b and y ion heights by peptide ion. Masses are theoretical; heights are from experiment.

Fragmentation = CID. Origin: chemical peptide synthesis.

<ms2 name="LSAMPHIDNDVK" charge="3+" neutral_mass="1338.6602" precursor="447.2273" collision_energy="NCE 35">
<mz_array>201.1234 246.1812 272.1605 403.2010 420.7141 469.2405 534.7607 547.7504 570.2793 590.2780 613.7953 703.3621 937.4738</mz_array>
<intensity_array>10 14 1 1 2 18 6 21 100 1 72 1 2</intensity_array>
<annotation>"b2" "y2" "b3" "b4" "y7²⁺" "y8²⁺" "y9²⁺" "b10²⁺" "y10²⁺" "y5" "y11²⁺" "y6" "y8"</annotation>
</ms2>

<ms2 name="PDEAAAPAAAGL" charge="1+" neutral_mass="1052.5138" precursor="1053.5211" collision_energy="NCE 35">
<mz_array>331.1976 342.1296 413.1667 484.2038 499.2875 555.2409 570.3246 641.3617 652.2937 712.3988 723.3308 794.3679 841.4414 865.4050 922.4265</mz_array>
<intensity_array>1 5 3 7 93 19 29 6 9 2 20 51 4 100 30</intensity_array>
<annotation>"y4" "b3" "b4" "b5" "y6" "b6" "y7" "y8" "b7" "y9" "b8" "b9" "y10" "b10" "b11"</annotation>
</ms2>

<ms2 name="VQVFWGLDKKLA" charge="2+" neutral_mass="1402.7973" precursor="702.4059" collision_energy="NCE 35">
<mz_array>228.1343 327.2027 331.2340 372.7343 459.3289 465.7740 474.2711 537.2925 539.3082 574.3559 588.8424 601.3400 652.8717 657.8821 660.3504 687.4399 717.3719 744.4614 830.4559 930.5407 945.4828 1073.5779 1077.6091 1176.6776 1201.6729</mz_array>
<intensity_array>17 15 7 2 22 3 5 6 3 5 19 25 7 100 11 3 3 24 6 26 17 14 28 20 11</intensity_array>
<annotation>"b2" "b3" "y3" "y7²⁺" "y4" "y8²⁺" "b4" "b9²⁺" "y9²⁺" "y5" "y10²⁺" "b10²⁺" "y11²⁺" "b11²⁺" "b5" "y6" "b6" "y7" "b7" "y8" "b8" "b9" "y9" "y10" "b10"</annotation>
</ms2>

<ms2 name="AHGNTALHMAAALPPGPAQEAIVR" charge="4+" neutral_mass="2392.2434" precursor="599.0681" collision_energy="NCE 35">
<mz_array>274.1874 387.2714 420.5486 442.2534 452.8996 458.3085 467.2216 485.2505 502.7402 504.2576 519.2905 536.6086 538.2587 560.2876 567.8170 573.7773 576.9786 587.3511 614.6733 630.3193 645.9880 669.6670 678.8457 707.3617 715.4097 740.3845 755.8828 786.4468 839.9277 883.4996 940.5211 1037.5739 1259.6313</mz_array>
<intensity_array>2 4 3 21 9 6 1 2 1 5 3 7 3 7 38 29 2 8 1 100 2 7 3 5 9 5 20 2 3 7 3 10 3</intensity_array>
<annotation>"y2" "y3" "b13³⁺" "y8²⁺" "b14³⁺" "y4" "b9²⁺" "b15³⁺" "b10²⁺" "b16³⁺" "y10²⁺" "b17³⁺" "b11²⁺" "b18³⁺" "y11²⁺" "b12²⁺" "y17³⁺" "y5" "y18³⁺" "b13²⁺" "b20³⁺" "b21³⁺" "b14²⁺" "b22³⁺" "y6" "b23³⁺" "b16²⁺" "y7" "b18²⁺" "y8" "y9" "y10" "b13"</annotation>
</ms2>